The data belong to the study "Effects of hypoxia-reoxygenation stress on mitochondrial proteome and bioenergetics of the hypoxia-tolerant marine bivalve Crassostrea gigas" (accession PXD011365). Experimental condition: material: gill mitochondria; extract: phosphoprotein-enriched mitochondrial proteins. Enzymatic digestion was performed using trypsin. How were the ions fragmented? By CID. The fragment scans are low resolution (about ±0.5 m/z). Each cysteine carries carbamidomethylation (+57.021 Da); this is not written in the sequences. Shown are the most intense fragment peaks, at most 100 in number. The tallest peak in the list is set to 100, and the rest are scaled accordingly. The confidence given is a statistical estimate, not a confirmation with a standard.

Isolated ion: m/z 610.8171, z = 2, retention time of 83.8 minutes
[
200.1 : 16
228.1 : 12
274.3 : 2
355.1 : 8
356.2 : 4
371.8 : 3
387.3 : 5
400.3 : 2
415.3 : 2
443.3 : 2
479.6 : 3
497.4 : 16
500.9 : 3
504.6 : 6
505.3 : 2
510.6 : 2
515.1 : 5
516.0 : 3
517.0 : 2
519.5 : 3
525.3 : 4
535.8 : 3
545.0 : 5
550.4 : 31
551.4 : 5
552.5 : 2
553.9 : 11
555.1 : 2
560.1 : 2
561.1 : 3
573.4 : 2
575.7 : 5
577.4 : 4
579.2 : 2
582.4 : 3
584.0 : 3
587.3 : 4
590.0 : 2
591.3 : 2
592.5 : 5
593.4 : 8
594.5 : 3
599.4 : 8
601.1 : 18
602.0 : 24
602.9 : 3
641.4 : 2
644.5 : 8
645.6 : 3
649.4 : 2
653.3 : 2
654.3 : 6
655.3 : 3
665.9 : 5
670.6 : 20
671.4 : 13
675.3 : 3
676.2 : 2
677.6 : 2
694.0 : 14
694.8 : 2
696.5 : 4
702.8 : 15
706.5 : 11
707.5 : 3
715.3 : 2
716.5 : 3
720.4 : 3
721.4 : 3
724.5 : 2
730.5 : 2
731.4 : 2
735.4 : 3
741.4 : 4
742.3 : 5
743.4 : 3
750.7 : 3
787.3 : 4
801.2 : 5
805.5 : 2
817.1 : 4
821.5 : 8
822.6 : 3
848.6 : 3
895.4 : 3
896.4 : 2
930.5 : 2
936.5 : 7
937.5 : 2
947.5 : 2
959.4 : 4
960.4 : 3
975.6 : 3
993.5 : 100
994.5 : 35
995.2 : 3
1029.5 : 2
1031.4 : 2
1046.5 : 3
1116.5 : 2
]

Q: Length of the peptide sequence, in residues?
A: Its length is 11 residues.

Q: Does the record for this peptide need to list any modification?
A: No modification to report.

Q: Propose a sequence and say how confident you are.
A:
1) NIGDDGVYLVR - 99%

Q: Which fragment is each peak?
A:
m/z 274.3: y2
m/z 387.3: y3
m/z 550.4: y4
m/z 649.4: y5
m/z 706.5: y6
m/z 821.5: y7
m/z 936.5: y8
m/z 993.5: y9
m/z 497.4: y9^2
m/z 553.9: y10^2
m/z 228.1: b2
m/z 400.3: b4
m/z 947.5: b9
m/z 1046.5: b10
m/z 975.6: y9-18
m/z 653.3: b7-18
m/z 654.3: b7-17
m/z 930.5: b9-17
m/z 1029.5: b10-17
m/z 200.1: a2
m/z 602.0: parent-18^2
m/z 551.4: y4 13C
m/z 655.3: b7-17 13C
m/z 707.5: y6 13C
m/z 822.6: y7 13C
m/z 937.5: y8 13C
m/z 994.5: y9 13C

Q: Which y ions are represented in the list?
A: y2, y3, y4, y5, y6, y7, y8, y9 and y10.

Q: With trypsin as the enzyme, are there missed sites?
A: No missed cleavages.